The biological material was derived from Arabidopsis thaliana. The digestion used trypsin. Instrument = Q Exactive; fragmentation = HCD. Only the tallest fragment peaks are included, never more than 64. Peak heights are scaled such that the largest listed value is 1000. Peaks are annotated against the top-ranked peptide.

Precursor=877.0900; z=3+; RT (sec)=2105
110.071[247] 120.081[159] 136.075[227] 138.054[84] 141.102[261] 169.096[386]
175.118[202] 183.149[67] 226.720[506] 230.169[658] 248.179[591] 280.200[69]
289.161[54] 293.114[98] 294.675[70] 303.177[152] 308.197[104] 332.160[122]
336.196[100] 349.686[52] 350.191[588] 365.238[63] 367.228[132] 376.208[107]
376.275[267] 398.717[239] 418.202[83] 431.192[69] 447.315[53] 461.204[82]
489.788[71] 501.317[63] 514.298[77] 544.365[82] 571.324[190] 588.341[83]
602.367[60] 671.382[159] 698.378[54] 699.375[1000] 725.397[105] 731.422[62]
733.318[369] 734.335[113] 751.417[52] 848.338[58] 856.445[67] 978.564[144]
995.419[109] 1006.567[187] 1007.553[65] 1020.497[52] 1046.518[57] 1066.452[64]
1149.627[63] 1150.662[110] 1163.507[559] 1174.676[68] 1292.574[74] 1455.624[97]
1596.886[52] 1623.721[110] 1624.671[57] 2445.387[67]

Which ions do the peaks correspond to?
y1 = 175.12 | y3 = 418.20 | y5 = 733.32 | y6 = 848.34 | y7 = 995.42 | y8 = 1066.45 | y9 = 1163.51 | y10 = 1292.57 | y11 = 1455.62 | y13 = 1623.72 | b1 = 367.23 | b2 = 514.30 | b3 = 571.32 | b4 = 699.38 | b4 2+ = 350.19 | b5 2+ = 398.72 | b7 = 1006.57 | b9 = 1174.68 | a4 = 671.38 | a7 = 978.56 | int PA-CO = 141.10 | int PA = 169.10 | int YE = 293.11 | int PPL = 308.20 | int PAY = 332.16 | int PAFD = 431.19 | int PAYE = 461.20 | imm. H = 110.07 | imm. F = 120.08 | imm. Y = 136.08 | intact tag = 230.17

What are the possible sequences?
(+229.16)-HFGQPPLPAYEPAFDWENER
Certainty: confident, 99%

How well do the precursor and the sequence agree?
Error in ppm: -4.5 (calculated m/z 877.0940).

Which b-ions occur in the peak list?
b1, b2, b3, b4, b5, b7 and b9.

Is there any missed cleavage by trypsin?
No, none.

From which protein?
Guanine nucleotide exchange factor SPIKE 1 (SPK1, Q8SAB7), residues 112 to 131 (not unique: other genes encoding it, 3).